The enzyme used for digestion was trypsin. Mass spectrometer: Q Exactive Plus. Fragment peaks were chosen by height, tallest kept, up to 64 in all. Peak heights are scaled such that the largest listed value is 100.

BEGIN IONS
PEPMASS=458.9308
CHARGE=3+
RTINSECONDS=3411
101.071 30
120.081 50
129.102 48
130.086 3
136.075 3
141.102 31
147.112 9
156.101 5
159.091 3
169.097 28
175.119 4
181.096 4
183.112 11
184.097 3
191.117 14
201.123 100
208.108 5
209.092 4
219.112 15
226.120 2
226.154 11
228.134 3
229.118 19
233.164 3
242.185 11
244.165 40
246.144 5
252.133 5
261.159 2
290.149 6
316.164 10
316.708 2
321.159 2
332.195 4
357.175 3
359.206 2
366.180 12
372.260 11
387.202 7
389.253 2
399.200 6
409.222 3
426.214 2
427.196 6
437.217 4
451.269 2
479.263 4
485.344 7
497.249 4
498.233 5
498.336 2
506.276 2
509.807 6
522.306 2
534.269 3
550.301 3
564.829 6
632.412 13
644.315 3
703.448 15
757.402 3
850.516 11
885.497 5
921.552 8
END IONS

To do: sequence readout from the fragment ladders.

The neutral mass is 1373.771 Da for the 3+ precursor at m/z 458.9308.

y series, C-terminal end first, starting from the mass of water plus a proton (19.018):
y1 147.112: +128.094 = K
y2 244.165: +97.053 = P
y3 372.260: +128.095 = K
y4 485.344: +113.084 = L/I
y5 632.412: +147.068 = F
y6 703.448: +71.036 = A
y7 850.516: +147.068 = F
y8 921.552: +71.036 = A
Last y -> MH+ (whole peptide): 453.23 = unidentified residues

The b series goes from the N-terminus, and its starting value is a proton (1.007):
b2 229.118: +228.111 = perhaps D + L/I, or E + V, or M + P (order unknown)
b3 357.175: +128.057 = Q

The complement of y 921.552 lies 97.06 from b 357.175: P

Sequence with mass gaps: [228.111]QPAFAFLKPK. L stands for leucine or isoleucine, which have the same mass.

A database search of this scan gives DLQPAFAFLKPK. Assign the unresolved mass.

DL accounts for the 228.111 gap (calc. 228.111).
Its calculated mass is 1373.771 Da, and the precursor gives 1373.771.

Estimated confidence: 99%
Interpreted peaks: imm(Q) 101.071 | imm(F) 120.081 | y1-H2O 129.102 | y1-NH3 130.086 | PA-CO internal 141.102 | y1 147.112 | PA internal 169.097 | AF-CO internal 191.117 | a2 201.123 | AF internal 219.112 | QP internal 226.120 | y2-H2O 226.154 | b2 229.118 | FL-CO internal 233.164 | LK internal 242.185 | y2 244.165 | FL internal 261.159 | AFA internal 290.149 | PAF internal 316.164 | y5 2+ 316.708 | AFL internal 332.195 | b3 357.175 | FAF internal 366.180 | y3 372.260 | PAFA internal 387.202 | FLK internal 389.253 | AFAF internal 437.217 | FAFL internal 479.263 | y4 485.344 | y9 2+ 509.807 | PAFAF internal 534.269 | y5 632.412 | y6 703.448 | y7 850.516 | y8 921.552